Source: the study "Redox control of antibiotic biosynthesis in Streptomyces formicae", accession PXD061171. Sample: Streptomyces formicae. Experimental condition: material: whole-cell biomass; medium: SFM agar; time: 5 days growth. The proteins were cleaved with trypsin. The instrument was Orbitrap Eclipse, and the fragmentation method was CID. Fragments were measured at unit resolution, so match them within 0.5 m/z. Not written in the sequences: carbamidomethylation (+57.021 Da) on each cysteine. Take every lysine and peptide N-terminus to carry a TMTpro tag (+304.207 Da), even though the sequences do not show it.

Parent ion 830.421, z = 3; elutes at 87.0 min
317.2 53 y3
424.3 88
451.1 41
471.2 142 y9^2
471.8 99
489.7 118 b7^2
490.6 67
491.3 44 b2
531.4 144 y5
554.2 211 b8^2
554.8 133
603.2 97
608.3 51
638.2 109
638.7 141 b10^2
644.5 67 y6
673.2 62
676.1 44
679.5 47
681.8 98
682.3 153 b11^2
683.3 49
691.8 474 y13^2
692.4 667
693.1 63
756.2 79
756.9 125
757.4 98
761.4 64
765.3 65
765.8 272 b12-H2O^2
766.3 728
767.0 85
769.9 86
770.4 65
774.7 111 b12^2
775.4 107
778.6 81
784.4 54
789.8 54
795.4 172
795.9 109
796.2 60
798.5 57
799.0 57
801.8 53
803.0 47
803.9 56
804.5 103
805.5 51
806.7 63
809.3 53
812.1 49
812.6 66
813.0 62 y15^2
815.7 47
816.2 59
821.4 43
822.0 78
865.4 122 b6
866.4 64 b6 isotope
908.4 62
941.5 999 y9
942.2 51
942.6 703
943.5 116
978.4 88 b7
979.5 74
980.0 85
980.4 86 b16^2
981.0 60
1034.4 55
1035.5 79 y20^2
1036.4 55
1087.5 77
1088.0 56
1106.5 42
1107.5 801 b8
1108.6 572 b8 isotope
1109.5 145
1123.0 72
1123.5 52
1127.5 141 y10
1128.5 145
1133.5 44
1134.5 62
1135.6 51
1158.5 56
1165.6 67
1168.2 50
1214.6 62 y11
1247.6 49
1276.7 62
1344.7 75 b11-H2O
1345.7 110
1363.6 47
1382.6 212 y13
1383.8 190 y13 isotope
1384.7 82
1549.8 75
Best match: N(deam)ASTGELEPASWPEALDVAAR
Confidence: 95%
Chemical formula: C102[13C]7H170N26[15N]2O38; Bonds covered: 11 of 20; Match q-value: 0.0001; Protein: NADH-quinone oxidoreductase (KY5_4713, A0A291QDF5); Organism: Streptomyces formicae